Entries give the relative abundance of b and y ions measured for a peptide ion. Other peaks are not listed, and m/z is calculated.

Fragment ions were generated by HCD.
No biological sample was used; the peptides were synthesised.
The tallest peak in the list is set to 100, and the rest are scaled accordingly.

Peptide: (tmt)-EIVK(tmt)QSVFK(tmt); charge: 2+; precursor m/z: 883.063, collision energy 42
359.213	100	b(1)
376.276	56	y(1)
472.297	71	b(2)
523.344	39	y(2)
528.845	4	b(5)++
571.365	39	b(3)
572.361	17	b(6)++
597.884	5	y(6)++
621.895	3	b(7)++
622.413	16	y(3)
647.418	4	y(7)++
695.429	3	b(8)++
703.960	6	y(8)++
709.445	24	y(4)
837.503	17	y(5)
928.623	23	b(4)
1056.682	21	b(5)
1143.714	11	b(6)
1194.761	9	y(6)
1242.782	7	b(7)
1293.829	3	y(7)
1389.851	3	b(8)
1406.914	4	y(8)

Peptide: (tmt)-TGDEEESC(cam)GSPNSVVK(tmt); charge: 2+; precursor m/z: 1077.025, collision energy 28
331.218	17	b(1)
376.276	100	y(1)
475.344	51	y(2)
503.266	79	b(3)
574.413	14	y(3)
632.309	20	b(4)
661.445	17	y(4)
761.352	23	b(5)
872.540	64	y(6)
890.394	42	b(6)
959.572	8	y(7)
977.426	15	b(7)
1016.594	17	y(8)
1137.457	15	b(8)
1176.624	11	y(9)
1194.478	12	b(9)
1263.656	26	y(10)
1281.510	49	b(10)
1392.699	13	y(11)
1492.606	7	b(12)
1521.742	7	y(12)
1650.784	19	y(13)
1678.706	8	b(14)
1777.775	11	b(15)

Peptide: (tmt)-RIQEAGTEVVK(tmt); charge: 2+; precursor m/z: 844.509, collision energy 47
376.276	100	y(1)
386.271	76	b(1)
475.344	34	y(2)
499.355	14	b(2)
557.806	10	b(8)++
574.413	24	y(3)
627.414	8	b(3)
756.457	33	b(4)
932.561	12	y(7)
985.563	7	b(7)
1114.605	24	b(8)

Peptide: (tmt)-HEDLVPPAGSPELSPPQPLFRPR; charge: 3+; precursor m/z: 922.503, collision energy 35
175.119	13	y(1)
272.172	9	y(2)
306.153	5	b(3)++
362.695	5	b(4)++
367.229	14	b(1)
393.243	8	y(6)++
496.272	10	b(2)
505.798	6	y(8)++
554.325	28	y(9)++
575.341	4	y(4)
597.841	3	y(10)++
611.299	70	b(3)
654.383	7	y(11)++
724.383	73	b(4)
767.430	9	y(13)++
785.478	13	y(6)
823.451	100	b(5)
839.457	4	y(15)++
920.504	4	b(6)
923.502	64	y(17)++
972.029	38	y(18)++
1010.589	9	y(8)
1021.563	4	y(19)++
1078.105	8	y(20)++
1107.642	25	y(9)
1135.618	6	y(21)++
1145.615	3	b(9)
1194.674	10	y(10)
1232.647	4	b(10)
1296.195	5	b(22)++
1533.854	7	y(13)

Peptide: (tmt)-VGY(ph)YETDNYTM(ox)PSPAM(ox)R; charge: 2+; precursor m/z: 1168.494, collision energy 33
175.119	8	y(1)
322.154	1	y(2)
329.239	21	b(1)
386.260	5	b(2)
490.244	6	y(4)
629.290	6	b(3)
674.329	8	y(6)
792.353	4	b(4)
821.364	1	y(7)
921.396	7	b(5)
922.412	5	y(8)
1022.443	2	b(6)
1137.470	100	b(7)
1199.518	3	y(10)
1251.513	4	b(8)
1414.577	3	b(9)
1415.593	3	y(12)
1515.624	1	b(10)
1662.660	1	b(11)

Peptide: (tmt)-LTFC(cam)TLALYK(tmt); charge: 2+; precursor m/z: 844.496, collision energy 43
343.254	100	b(1)
376.276	81	y(1)
444.302	67	b(2)
539.339	58	y(2)
591.370	26	b(3)
652.423	29	y(3)
723.460	26	y(4)
751.401	27	b(4)
836.544	10	y(5)
852.449	35	b(5)
965.533	29	b(6)
1036.570	26	b(7)
1097.623	4	y(7)
1149.654	7	b(8)
1244.691	2	y(8)
1345.739	2	y(9)

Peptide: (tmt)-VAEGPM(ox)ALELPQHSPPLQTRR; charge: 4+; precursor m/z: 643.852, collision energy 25
400.276	3	b(2)
434.262	3	y(7)++
439.578	21	y(11)+++
477.272	15	y(12)+++
477.778	5	y(8)++
520.286	3	y(13)+++
529.318	10	b(3)
546.307	5	y(9)++
557.981	8	y(14)+++
581.660	5	y(15)+++
586.340	36	b(4)
610.336	3	y(10)++
658.863	100	y(11)++
663.023	15	y(17)+++
682.030	5	y(18)+++
715.405	28	y(12)++
779.926	64	y(13)++
830.428	8	b(6)
836.468	31	y(14)++
871.987	33	y(15)++
901.465	18	b(7)
945.504	5	y(16)++
1143.592	8	b(9)
1256.676	3	b(10)